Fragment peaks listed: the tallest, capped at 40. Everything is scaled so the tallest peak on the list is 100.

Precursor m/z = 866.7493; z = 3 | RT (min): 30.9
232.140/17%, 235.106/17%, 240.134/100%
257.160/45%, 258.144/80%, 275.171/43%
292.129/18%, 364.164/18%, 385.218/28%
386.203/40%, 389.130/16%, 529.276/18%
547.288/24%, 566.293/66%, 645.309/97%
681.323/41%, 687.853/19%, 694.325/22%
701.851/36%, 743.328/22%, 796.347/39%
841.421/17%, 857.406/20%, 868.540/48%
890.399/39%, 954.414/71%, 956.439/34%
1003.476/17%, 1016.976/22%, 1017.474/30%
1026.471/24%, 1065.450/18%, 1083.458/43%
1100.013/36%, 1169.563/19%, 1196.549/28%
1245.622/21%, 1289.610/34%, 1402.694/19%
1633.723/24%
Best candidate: AAEKFNIERDDILESADDYQQK
Reliability: 0.90
Modified residues: none | Precursor neutral mass: 2597.226 Da
Peak assignments:
232.140/17% (unassigned), 235.106/17% (unassigned), 240.134/100% (unassigned)
257.160/45% (y2-H2O), 258.144/80% (y2-NH3), 275.171/43% (y2)
292.129/18% (YQ internal), 364.164/18% (unassigned), 385.218/28% (y3-H2O)
386.203/40% (y3-NH3), 389.130/16% (SADD internal), 529.276/18% (b5-H2O)
547.288/24% (b5), 566.293/66% (y4), 645.309/97% (b11++)
681.323/41% (y5), 687.853/19% (unassigned), 694.325/22% (unassigned)
701.851/36% (b12++), 743.328/22% (unassigned), 796.347/39% (y6)
841.421/17% (unassigned), 857.406/20% (unassigned), 868.540/48% (unassigned)
890.399/39% (unassigned), 954.414/71% (y8), 956.439/34% (unassigned)
1003.476/17% (unassigned), 1016.976/22% (b18++), 1017.474/30% (y17-H2O++)
1026.471/24% (y17++), 1065.450/18% (y9-H2O), 1083.458/43% (y9)
1100.013/36% (y18++), 1169.563/19% (unassigned), 1196.549/28% (y10)
1245.622/21% (unassigned), 1289.610/34% (b11), 1402.694/19% (b12)
1633.723/24% (unassigned)

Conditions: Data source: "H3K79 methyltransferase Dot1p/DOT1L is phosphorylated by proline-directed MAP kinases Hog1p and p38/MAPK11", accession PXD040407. Sample from Saccharomyces cerevisiae. Sample details: material: purified Dot1p protein (gel band). Protease: trypsin. What were the spectra measured on? Q Exactive HF.